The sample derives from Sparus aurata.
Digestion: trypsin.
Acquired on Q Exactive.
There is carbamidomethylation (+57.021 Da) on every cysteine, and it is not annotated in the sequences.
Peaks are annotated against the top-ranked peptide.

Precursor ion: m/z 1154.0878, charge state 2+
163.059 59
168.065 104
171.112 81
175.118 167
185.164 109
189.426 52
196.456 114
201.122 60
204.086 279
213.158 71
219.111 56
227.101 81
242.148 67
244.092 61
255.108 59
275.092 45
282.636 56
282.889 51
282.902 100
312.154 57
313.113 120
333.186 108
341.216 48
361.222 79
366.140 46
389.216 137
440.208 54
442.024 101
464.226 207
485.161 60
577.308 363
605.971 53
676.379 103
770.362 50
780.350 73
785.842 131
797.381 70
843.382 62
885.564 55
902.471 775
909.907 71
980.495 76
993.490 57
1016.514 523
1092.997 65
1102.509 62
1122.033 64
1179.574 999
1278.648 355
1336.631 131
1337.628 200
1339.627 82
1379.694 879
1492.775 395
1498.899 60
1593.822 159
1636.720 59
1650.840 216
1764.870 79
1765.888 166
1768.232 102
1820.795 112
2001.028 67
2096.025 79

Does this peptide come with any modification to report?
Negative.

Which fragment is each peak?
| m/z | ion |
|---|---|
| 175.118 | y1 +R |
| 333.186 | y3 +SA |
| 464.226 | y4 +M |
| 577.308 | y5 +I |
| 676.379 | y6 +V |
| 902.471 | y8 +PE |
| 1016.514 | y9 +N |
| 1179.574 | y10 +Y |
| 1278.648 | y11 +V |
| 1379.694 | y12 +T |
| 1492.775 | y13 +L |
| 1593.822 | y14 +T |
| 1650.840 | y15 +G |
| 1764.870 | y16 +N |
| 213.158 | b2 +LV |
| 797.381 | b9-H2O |
| 185.164 | a2 |
| 201.122 | TV internal |
| 227.101 | PE internal |
| 244.092 | EN internal |
| 440.208 | NPEV internal |
| 1765.888 | y16 iso1 |

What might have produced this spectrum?
LVGGSENGTLTVYNPEVIMSAR (99%)

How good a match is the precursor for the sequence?
Error in ppm: +1.5 (calculated m/z 1154.0861).